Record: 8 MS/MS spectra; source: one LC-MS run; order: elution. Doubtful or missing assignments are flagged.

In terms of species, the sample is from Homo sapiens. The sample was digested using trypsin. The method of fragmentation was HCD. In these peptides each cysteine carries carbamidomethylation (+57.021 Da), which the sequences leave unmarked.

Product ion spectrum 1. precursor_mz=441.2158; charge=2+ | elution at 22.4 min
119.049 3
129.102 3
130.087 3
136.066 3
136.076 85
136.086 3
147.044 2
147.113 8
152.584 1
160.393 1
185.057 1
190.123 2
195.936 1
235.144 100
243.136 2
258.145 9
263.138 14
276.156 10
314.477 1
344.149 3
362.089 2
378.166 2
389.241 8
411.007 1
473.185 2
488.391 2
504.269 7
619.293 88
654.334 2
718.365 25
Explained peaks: nothing assigned
Rank 1: unknown

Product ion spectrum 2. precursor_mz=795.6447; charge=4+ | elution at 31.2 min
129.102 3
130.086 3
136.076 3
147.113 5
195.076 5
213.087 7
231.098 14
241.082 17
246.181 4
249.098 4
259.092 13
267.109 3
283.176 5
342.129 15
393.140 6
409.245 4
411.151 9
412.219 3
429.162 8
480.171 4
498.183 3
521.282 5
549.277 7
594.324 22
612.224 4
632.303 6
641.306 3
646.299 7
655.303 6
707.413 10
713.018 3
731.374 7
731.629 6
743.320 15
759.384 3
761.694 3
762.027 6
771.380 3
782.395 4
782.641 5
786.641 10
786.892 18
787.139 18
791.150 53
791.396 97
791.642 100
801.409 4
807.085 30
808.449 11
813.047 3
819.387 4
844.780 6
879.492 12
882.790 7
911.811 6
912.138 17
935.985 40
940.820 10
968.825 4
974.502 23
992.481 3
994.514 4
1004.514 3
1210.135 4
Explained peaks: [(147.113, "y1 +K"), (246.181, "y2 +V"), (409.245, "y3 +Y"), (594.324, "y5 +GQ"), (707.413, "y6 +I"), (808.449, "y7 +T"), (879.492, "y8 +A"), (994.514, "y9 +D"), (935.985, "y18²⁺"), (1004.514, "y19²⁺ +H"), (713.018, "y20³⁺ +E"), (1210.135, "y23²⁺ +PGK"), (807.085, "y23³⁺"), (844.780, "y24³⁺ +L"), (882.790, "y25³⁺ +N"), (911.811, "y26³⁺ +S"), (940.820, "y27³⁺ +S"), (974.502, "y28³⁺ +T"), (259.092, "b2 +EE"), (655.303, "b12²⁺"), (129.102, "y1-H2O"), (130.086, "y1-NH3"), (241.082, "b2-H2O"), (342.129, "b3-H2O"), (429.162, "b4-H2O"), (743.320, "b7-H2O"), (646.299, "b12-H2O²⁺"), (231.098, "a2"), (791.150, "precursor-H2O⁴⁺"), (791.396, "precursor-NH3⁴⁺"), (249.098, "internal EH-H2O"), (267.109, "internal EH"), (283.176, "internal PGK"), (412.219, "internal SNLP"), (549.277, "internal PGKEH"), (136.076, "immonium Y"), (791.642, "precursor-NH3⁴⁺ M+1"), (912.138, "y26³⁺ M+1")]
Rank 1: EETSSNLPGKEHPGRPPSSPTDATIGQYVK
Chance of being right: 99%
Theoretical neutral mass: 3178.5531 Da

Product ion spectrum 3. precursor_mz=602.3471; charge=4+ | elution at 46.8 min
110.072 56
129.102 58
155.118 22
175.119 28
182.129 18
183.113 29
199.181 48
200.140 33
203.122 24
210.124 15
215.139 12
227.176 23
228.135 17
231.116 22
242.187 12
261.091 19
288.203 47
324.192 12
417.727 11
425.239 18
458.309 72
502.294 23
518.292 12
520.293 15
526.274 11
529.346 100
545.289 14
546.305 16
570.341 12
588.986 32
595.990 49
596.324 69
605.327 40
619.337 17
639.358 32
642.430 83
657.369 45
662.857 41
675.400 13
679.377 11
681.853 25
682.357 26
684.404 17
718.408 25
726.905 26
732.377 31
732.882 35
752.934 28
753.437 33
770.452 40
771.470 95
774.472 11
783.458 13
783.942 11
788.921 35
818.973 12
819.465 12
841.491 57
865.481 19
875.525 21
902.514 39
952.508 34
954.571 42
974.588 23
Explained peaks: [(175.119, "y1 +R"), (288.203, "y2 +L"), (458.309, "y4 +GL"), (529.346, "y5 +A"), (642.430, "y6 +I"), (771.470, "y7 +E"), (902.514, "y8 +M"), (520.293, "y9²⁺ +H"), (619.337, "y11²⁺ +PT"), (662.857, "y12²⁺ +S"), (726.905, "y13²⁺ +K"), (570.341, "b6"), (657.369, "b7 +S"), (770.452, "b8 +I"), (841.491, "b9 +A"), (954.571, "b10 +L"), (684.404, "b14²⁺"), (752.934, "b15²⁺ +H"), (502.294, "b15³⁺"), (588.986, "b17³⁺ +ME"), (639.358, "b7-H2O"), (675.400, "b14-H2O²⁺"), (199.181, "internal LL-CO"), (227.176, "internal LL"), (242.187, "internal LK"), (261.091, "internal ME"), (110.072, "immonium H"), (753.437, "b15²⁺ M+1")]
Rank 1: AGRTALSIALKSPTHMEIAGLLR
Chance of being right: 99%
Theoretical neutral mass: 2405.3577 Da
Further peaks fit a co-eluting peptide: QVLTSSVHSFLSTELR, 3+, precursor 601.99. Ions: b2 228.135, y4 518.292, y5 605.327, y6 718.408, y7 865.481, y8 952.508

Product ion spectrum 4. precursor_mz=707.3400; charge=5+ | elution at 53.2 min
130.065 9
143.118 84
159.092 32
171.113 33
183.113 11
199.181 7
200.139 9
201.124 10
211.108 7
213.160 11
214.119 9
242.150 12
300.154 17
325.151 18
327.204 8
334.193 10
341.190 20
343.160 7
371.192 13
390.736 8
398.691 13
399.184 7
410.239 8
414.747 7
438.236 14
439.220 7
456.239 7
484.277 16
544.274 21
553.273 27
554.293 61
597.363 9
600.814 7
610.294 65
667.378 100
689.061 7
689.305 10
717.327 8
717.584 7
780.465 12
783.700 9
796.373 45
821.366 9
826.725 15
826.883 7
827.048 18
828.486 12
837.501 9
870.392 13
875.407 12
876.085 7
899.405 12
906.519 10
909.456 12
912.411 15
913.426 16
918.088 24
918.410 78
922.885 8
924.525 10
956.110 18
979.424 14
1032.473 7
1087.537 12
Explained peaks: [(341.190, "y3 +GHK"), (553.273, "y5 +PD"), (610.294, "y6 +G"), (796.373, "y7 +W"), (398.691, "y7²⁺"), (909.456, "y8 +L"), (875.407, "b24³⁺"), (325.151, "internal EVN-H2O"), (327.204, "internal VNL"), (343.160, "internal EVN"), (159.092, "immonium W")]
Rank 1: (ac)-GIEVNLLGSMESESWGHRGEENGLLWGPDGHK
Chance of being right: 60%

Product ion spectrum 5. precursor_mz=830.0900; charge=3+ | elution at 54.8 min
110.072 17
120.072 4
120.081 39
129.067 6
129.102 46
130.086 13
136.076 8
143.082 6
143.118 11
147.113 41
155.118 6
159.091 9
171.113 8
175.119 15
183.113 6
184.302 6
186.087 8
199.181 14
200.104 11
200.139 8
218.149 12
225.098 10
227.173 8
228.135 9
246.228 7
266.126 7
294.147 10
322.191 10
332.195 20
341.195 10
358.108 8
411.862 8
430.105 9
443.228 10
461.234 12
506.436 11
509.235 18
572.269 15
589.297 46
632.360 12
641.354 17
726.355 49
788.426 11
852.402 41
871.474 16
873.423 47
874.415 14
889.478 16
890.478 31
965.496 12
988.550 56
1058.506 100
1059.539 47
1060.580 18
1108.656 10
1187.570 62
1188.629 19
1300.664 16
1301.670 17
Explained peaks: [(147.113, "y1 +K"), (218.149, "y2 +A"), (332.195, "y3 +N"), (461.234, "y4 +E"), (589.297, "y5 +Q"), (726.355, "y6 +H"), (873.423, "y7 +F"), (1058.506, "y9 +GQ"), (641.354, "b5"), (788.426, "b6 +F"), (889.478, "b7 +T"), (988.550, "b8 +V"), (1188.629, "b10 +AQ(deam)"), (129.102, "y1-H2O"), (130.086, "y1-NH3"), (200.139, "y2-H2O"), (443.228, "y4-H2O"), (572.269, "y5-NH3"), (871.474, "b7-H2O"), (143.118, "internal VA-CO"), (171.113, "internal VA"), (186.087, "internal GQ"), (266.126, "internal HQ"), (110.072, "immonium H"), (120.081, "immonium F")]
Rank 1: IRELEFTVAQ(deam)LEGQFHQENAK
Chance of being right: 80%
Alternative assignments: IRELEFTVAQLEGQFHQENAK isolated at M+1 - 15%

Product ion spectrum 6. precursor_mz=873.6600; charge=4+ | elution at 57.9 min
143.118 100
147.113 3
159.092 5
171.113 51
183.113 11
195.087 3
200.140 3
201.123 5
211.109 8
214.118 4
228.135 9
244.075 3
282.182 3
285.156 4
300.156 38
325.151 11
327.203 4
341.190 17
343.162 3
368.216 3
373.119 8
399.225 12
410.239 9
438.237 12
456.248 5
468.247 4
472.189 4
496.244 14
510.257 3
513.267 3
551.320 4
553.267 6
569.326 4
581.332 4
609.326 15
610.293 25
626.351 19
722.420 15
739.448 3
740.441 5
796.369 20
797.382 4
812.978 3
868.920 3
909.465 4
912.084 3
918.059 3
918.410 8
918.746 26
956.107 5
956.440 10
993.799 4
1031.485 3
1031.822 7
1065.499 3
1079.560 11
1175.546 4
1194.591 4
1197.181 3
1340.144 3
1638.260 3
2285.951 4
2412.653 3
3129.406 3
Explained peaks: [(147.113, "y1 +K"), (341.190, "y3 +GH"), (553.267, "y5 +PD"), (610.293, "y6 +G"), (796.369, "y7 +W"), (909.465, "y8 +L"), (1079.560, "y10 +GL"), (1194.591, "y11 +N(deam)"), (918.410, "y25³⁺"), (956.107, "y26³⁺ +L"), (993.799, "y27³⁺ +L"), (1031.822, "y28³⁺ +N"), (171.113, "b2 +GI"), (300.156, "b3 +E"), (399.225, "b4 +V"), (513.267, "b5 +N"), (626.351, "b6 +L"), (739.448, "b7 +L"), (496.244, "b5-NH3"), (609.326, "b6-NH3"), (722.420, "b7-NH3"), (1340.144, "b25-NH3²⁺"), (143.118, "a2"), (195.087, "internal GH"), (200.140, "internal NL-CO"), (214.118, "internal VN"), (228.135, "internal NL"), (325.151, "internal EVN-H2O"), (327.203, "internal VNL"), (343.162, "internal EVN"), (456.248, "internal IEVN"), (159.092, "immonium W"), (918.746, "y25³⁺ M+1"), (956.440, "y26³⁺ M+1")]
Rank 1: GIEVNLLGSMESESWGHRGEEN(deam)GLLWGPDGHK
Chance of being right: 90%
Theoretical neutral mass: 3490.6212 Da

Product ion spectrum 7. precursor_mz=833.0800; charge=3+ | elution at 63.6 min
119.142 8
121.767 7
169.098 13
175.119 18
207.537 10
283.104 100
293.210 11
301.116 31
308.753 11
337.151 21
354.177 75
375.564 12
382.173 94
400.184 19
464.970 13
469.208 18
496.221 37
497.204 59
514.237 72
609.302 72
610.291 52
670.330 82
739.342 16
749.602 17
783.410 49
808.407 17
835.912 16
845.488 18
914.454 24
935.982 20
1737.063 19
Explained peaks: [(175.119, "y1 +R"), (514.237, "y4 +SHD"), (670.330, "y6 +GV"), (783.410, "y7 +L"), (914.454, "y8 +M"), (835.912, "y16²⁺"), (301.116, "b3 +EGN"), (400.184, "b4 +V"), (283.104, "b3-H2O"), (382.173, "b4-H2O"), (496.221, "b5-H2O"), (497.204, "b5-NH3"), (609.302, "b6-H2O"), (610.291, "b6-NH3"), (808.407, "b8-H2O")]
Rank 1: EGNVNIQATQGGQTALMLGVSHDR isolated at M+1
Chance of being right: 90%
Theoretical neutral mass: 2495.2187 Da

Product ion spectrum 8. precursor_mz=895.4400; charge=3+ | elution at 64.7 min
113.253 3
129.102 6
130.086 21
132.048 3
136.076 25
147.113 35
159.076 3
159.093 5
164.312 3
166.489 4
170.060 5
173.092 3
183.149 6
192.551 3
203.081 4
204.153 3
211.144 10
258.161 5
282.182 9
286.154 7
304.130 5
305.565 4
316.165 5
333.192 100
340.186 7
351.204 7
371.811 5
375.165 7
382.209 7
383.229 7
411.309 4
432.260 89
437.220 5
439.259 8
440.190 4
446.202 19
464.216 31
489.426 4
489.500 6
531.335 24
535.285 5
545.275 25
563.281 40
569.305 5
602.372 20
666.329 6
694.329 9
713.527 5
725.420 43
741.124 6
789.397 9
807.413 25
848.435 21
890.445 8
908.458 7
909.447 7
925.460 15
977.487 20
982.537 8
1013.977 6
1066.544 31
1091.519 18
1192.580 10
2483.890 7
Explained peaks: [(147.113, "y1 +K"), (333.192, "y2 +W"), (432.260, "y3 +V"), (531.335, "y4 +V"), (602.372, "y5 +A"), (848.435, "y7 +DM"), (977.487, "y8 +E"), (1091.519, "y9 +N"), (1192.580, "y10 +T"), (464.216, "b5"), (563.281, "b6 +V"), (694.329, "b7 +M"), (807.413, "b8 +I"), (908.458, "b9 +T"), (129.102, "y1-H2O"), (130.086, "y1-NH3"), (316.165, "y2-NH3"), (375.165, "b4-H2O"), (446.202, "b5-H2O"), (545.275, "b6-H2O"), (789.397, "b8-H2O"), (890.445, "b9-H2O"), (666.329, "a7"), (159.076, "internal AS"), (173.092, "internal TA"), (258.161, "internal VW-CO"), (286.154, "internal VW"), (136.076, "immonium Y"), (159.093, "immonium W")]
Rank 1: AGYTAVMITP(ox)LASAETNEDMAVVWK
Chance of being right: 99%
Theoretical neutral mass: 2683.2873 Da